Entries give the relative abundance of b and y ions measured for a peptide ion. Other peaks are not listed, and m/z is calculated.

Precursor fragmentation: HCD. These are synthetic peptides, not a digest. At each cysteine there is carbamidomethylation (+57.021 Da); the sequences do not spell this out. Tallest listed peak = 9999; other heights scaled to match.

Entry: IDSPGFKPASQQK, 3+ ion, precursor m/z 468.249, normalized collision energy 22
229.118:2700 (b(2))
316.150:800 (b(3))
329.680:500 (y(6)++)
495.772:800 (y(9)++)
544.298:4699 (y(10)++)
587.814:9501 (y(11)++)
617.293:100 (b(6))
645.328:9999 (y(12)++)
658.352:1000 (y(6))

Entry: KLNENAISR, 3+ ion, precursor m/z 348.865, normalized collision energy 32
175.119:5600 (y(1))
242.186:300 (b(2))
262.151:9999 (y(2))
356.229:500 (b(3))
375.235:3601 (y(3))
446.272:1600 (y(4))
485.272:900 (b(4))
599.315:400 (b(5))
670.352:600 (b(6))

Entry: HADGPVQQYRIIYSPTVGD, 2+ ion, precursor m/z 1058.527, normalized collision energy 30
209.103:9999 (b(2))
290.135:1200 (y(3))
324.130:5200 (b(3))
381.152:1400 (b(4))
488.235:7099 (y(5))
575.267:2600 (y(6))
577.273:1800 (b(6))
633.323:1700 (b(11)++)
689.865:2099 (b(12)++)
705.331:1500 (b(7))
738.330:700 (y(7))
771.397:2900 (b(13)++)
814.913:4799 (b(14)++)
833.390:700 (b(8))
863.439:900 (b(15)++)
913.963:6699 (b(16)++)
954.479:3401 (y(17)++)
963.497:5000 (b(17)++)
992.008:2400 (b(18)++)
1283.663:1700 (y(11))
1378.723:1800 (b(12))
1541.786:2099 (b(13))
1628.818:1600 (b(14))
1792.923:1500 (y(16))

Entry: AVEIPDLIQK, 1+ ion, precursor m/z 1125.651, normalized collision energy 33
171.113:2099 (b(2))
275.171:1700 (y(2))
300.155:5000 (b(3))
388.255:1300 (y(3))
413.239:1500 (b(4))
501.340:2199 (y(4))
510.292:700 (b(5))
616.366:200 (y(5))
625.319:1400 (b(6))
713.419:9999 (y(6))
738.403:2700 (b(7))
826.503:1500 (y(7))
851.487:900 (b(8))
955.546:700 (y(8))
979.546:300 (b(9))

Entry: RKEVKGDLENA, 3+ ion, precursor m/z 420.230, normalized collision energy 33
204.098:1800 (y(2))
285.203:600 (b(2))
321.208:1600 (b(5)++)
349.719:1000 (b(6)++)
407.233:9999 (b(7)++)
414.246:3501 (b(3))
463.775:9999 (b(8)++)
513.314:2600 (b(4))
528.296:4599 (b(9)++)
585.317:1100 (b(10)++)
641.409:2600 (b(5))
698.431:1000 (b(6))
813.458:2900 (b(7))

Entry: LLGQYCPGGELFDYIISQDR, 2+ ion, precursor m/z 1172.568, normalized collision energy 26
175.119:1000 (y(1))
227.175:900 (b(2))
290.146:1300 (y(2))
412.255:1899 (b(4))
418.204:1600 (y(3))
505.237:9999 (y(4))
575.319:3200 (b(5))
618.321:6801 (y(5))
731.405:3100 (y(6))
735.349:7099 (b(6))
805.396:1500 (y(14)++)
832.402:300 (b(7))
885.412:1999 (y(15)++)
889.424:1300 (b(8))
894.468:3300 (y(7))
946.445:400 (b(9))
966.943:1500 (y(16)++)
1009.495:2600 (y(8))
1059.484:5000 (y(18)++)
1075.488:1600 (b(10))
1116.026:500 (y(19)++)
1156.563:2300 (y(9))
1188.572:1200 (b(11))
1269.647:2300 (y(10))
1335.640:900 (b(12))
1450.667:500 (b(13))
1455.711:1000 (y(12))
1609.786:6498 (y(14))
1613.730:600 (b(14))
1726.815:800 (b(15))
1769.816:1100 (y(15))

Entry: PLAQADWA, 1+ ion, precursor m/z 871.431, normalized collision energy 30
211.144:6298 (b(2))
276.134:1300 (y(2))
282.181:7597 (b(3))
410.240:8398 (b(4))
481.277:4899 (b(5))
590.257:600 (y(5))
596.304:9999 (b(6))
661.294:600 (y(6))
782.383:1600 (b(7))